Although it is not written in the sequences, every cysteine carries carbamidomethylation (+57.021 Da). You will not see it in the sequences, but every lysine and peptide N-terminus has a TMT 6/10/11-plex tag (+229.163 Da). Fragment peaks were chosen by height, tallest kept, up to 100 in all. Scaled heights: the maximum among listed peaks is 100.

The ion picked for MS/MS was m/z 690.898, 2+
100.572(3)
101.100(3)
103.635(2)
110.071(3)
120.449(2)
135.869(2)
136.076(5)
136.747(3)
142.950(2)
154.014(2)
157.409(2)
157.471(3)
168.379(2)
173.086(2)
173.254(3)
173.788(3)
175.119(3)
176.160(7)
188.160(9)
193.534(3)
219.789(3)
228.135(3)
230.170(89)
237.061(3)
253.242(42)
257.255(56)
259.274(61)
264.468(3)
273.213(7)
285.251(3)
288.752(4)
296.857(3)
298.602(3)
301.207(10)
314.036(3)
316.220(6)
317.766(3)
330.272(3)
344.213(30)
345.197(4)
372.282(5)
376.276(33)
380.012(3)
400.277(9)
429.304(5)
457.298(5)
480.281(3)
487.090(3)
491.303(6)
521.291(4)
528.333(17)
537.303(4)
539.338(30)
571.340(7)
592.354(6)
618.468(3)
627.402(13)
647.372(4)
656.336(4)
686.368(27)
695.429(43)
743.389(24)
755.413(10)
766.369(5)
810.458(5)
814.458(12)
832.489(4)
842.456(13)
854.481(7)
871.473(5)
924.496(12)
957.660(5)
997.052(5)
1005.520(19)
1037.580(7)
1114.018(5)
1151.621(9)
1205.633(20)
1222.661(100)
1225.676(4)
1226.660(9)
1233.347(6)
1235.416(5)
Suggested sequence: NLNDGVYK, probability 99%
Backbone bonds with an ion: 7 of 7 | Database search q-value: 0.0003 | Neutral mass: 1379.781 Da | Residues whose order the peaks leave open: none
Fragment annotation:
376.276  y1
539.338  y2
695.429  y4
810.458  y5
924.496  y6
1037.580  y7
344.213  b1
457.298  b2
571.340  b3
686.368  b4
743.389  b5
842.456  b6
1005.520  b7
316.220  a1
429.304  a2
814.458  a6
136.076  imm(Y)
230.170  cleaved tag
Another precursor seems to contribute: AVQVYTDK/2 at m/z 691.41, with b2 400.277, y2 491.303, b3 528.333, y3 592.354, b4 627.402, y4 755.413, y5 854.481

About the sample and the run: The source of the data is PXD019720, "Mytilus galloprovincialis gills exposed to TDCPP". Sample species: Mytilus galloprovincialis. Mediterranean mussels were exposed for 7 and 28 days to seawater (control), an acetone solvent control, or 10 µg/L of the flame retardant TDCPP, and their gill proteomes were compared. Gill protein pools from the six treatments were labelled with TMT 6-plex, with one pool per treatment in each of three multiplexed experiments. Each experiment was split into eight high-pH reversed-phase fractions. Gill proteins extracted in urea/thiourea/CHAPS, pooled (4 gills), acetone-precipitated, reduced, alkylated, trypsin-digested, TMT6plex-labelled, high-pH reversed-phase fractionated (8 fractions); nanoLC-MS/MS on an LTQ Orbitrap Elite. Conditions of this sample: run type: fraction series; material: gills; mixed conditions: control, solvent control (acetone) and TDCPP 10 µg/L at 7 and 28 days; extract: high pH reversed-phase peptide fraction; fraction: fraction 4. The digestion used trypsin. The instrument in this experiment was LTQ Orbitrap Elite.